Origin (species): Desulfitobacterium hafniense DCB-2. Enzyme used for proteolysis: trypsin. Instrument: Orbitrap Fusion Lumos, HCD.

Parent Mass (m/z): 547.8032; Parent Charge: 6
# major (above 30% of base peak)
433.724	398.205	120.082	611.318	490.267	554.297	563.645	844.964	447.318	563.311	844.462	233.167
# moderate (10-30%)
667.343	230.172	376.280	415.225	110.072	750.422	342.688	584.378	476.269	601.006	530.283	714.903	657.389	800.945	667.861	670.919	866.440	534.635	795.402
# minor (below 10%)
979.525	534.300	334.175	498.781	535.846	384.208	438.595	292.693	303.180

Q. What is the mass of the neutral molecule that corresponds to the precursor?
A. 3280.776 Da = 6 × (m/z − 1.00728).

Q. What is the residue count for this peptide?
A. 23 residues in total.

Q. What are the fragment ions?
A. 110.07 [immonium H] | 120.08 [immonium F] | 230.17 [whole tag] | 292.69 [y3(2+)] | 334.18 [b4(2+)] | 376.28 [y1] | 398.21 [b5(2+)] | 433.72 [b6(2+)] | 438.60 [y7(3+)] | 447.32 [y2] | 490.27 [b7(2+)] | 530.28 [b3] | 534.30 [y10(3+)] | 534.64 [y10(3+) 13C] | 535.85 [y5(2+)] | 554.30 [b8(2+)] | 563.31 [y11(3+)] | 563.65 [y11(3+) 13C] | 584.38 [y3] | 601.01 [y12(3+)] | 611.32 [b9(2+)] | 657.39 [y7(2+)] | 667.34 [b4] | 667.86 [b10(2+)] | 714.90 [y8(2+)] | 750.42 [y9(2+)] | 795.40 [b5] | 800.95 [y10(2+)] | 844.46 [y11(2+)] | 844.96 [y11(2+) 13C] | 866.44 [b6] | 979.53 [b7]

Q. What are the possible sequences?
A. (+229.16)-NEGHQAIQNIFISTADNEK(+229.16)EHAK(+229.16) 99%

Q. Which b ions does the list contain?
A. b3, b4, b5, b6, b7, b8, b9 and b10.

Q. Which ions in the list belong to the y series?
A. y1, y2, y3, y5, y7, y8, y9, y10, y11 and y12.

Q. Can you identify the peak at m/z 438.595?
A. Ion y7(3+) is the peak at m/z 438.595: the last 7 residues (NEKEHAK), charge 3+.

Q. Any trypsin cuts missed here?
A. The sequence shows 1: after K19.